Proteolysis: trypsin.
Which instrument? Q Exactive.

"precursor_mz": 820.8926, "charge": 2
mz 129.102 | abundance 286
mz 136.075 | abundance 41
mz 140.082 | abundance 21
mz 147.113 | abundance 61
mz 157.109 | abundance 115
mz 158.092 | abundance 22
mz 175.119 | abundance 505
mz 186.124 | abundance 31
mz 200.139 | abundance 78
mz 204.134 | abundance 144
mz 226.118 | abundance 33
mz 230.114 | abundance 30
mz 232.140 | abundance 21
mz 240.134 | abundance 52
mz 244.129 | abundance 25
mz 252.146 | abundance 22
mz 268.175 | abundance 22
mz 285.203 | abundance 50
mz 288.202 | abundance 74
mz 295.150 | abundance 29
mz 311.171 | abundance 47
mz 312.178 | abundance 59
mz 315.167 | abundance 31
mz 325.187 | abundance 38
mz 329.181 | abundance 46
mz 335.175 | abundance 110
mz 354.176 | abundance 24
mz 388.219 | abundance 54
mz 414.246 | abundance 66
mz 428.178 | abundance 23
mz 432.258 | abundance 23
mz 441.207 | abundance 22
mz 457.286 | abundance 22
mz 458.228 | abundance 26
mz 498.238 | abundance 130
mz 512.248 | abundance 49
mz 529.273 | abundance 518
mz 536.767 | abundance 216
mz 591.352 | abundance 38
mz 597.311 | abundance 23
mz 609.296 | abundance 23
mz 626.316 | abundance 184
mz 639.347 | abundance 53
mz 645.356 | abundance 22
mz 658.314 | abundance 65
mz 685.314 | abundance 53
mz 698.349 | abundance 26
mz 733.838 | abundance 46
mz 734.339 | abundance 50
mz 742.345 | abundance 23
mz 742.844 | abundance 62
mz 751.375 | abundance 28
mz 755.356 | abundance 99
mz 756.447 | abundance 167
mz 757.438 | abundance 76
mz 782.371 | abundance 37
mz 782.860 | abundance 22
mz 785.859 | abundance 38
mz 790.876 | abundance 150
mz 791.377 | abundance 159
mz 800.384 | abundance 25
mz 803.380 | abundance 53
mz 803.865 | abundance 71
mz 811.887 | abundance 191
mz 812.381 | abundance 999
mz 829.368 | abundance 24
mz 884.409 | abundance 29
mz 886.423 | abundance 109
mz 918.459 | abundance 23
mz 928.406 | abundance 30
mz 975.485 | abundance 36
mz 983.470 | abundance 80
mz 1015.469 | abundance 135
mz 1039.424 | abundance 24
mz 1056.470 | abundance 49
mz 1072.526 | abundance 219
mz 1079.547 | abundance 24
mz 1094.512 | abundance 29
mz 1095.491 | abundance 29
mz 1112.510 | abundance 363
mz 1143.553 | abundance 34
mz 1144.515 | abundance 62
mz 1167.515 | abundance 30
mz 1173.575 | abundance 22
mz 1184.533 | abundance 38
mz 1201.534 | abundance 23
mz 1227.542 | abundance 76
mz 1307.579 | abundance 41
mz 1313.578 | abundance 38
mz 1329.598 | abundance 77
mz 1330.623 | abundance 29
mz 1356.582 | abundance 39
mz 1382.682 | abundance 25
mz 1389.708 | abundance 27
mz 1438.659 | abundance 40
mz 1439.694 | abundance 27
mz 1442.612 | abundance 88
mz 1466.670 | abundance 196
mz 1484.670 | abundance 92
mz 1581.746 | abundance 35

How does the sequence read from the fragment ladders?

For precursor m/z 820.8926 and charge 2+: neutral mass 1639.771 Da.

The y ladder begins at 19.018 (water plus a proton) and is read from the C-terminus:
y1 175.119: +156.101 = R
y2 312.178: +137.059 = H
y4 626.316: +314.138 = a mass that would fit Q + W
y5 755.356: +129.040 = E
y6 884.409: +129.053 = E
y7 983.470: +99.061 = V
y8 1112.510: +129.040 = E
y9 1227.542: +115.032 = D
y10 1356.582: +129.040 = E
y11 1484.670: +128.088 = K
Final y -> MH+: 156.11 = R

b fragments, read from the N-terminus, starting with one proton (1.007):
b2 285.203: +284.196 = a mass that would fit K + R
b3 414.246: +129.043 = E
b4 529.273: +115.027 = D
b5 658.314: +129.041 = E
b7 886.423: +228.109 = a mass that would fit D + L/I, or E + V, or M + P
b8 1015.469: +129.046 = E
b9 1201.534: +186.065 = W
b10 1329.598: +128.064 = Q
b11 1466.670: +137.072 = H
Between the last b ion and the whole peptide (MH+ - H2O): 156.10 = R

Matched to RKEDEVEEWQHR, 1639.770 Da calc.

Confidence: 99%
Peak annotations: {"812.381": "p-NH3++", "529.273": "b4", "175.119": "y1", "1112.510": "y8", "1466.670": "b11", "811.887": "p-H2O++", "626.316": "y4", "1015.469": "b8", "157.109": "y1-H2O", "886.423": "b7", "755.356": "y5", "1484.670": "y11", "983.470": "y7", "1329.598": "b10", "1227.542": "y9", "414.246": "b3", "658.314": "b5", "742.844": "y11++", "312.178": "y2", "734.339": "y11-NH3++", "285.203": "b2", "512.248": "b4-NH3", "733.838": "b11++", "1356.582": "y10", "1184.533": "b9-NH3", "884.409": "y6", "1095.491": "y8-NH3", "1094.512": "y8-H2O", "295.150": "y2-NH3", "609.296": "y4-NH3", "1201.534": "b9", "158.092": "y1-NH3", "268.175": "b2-NH3"}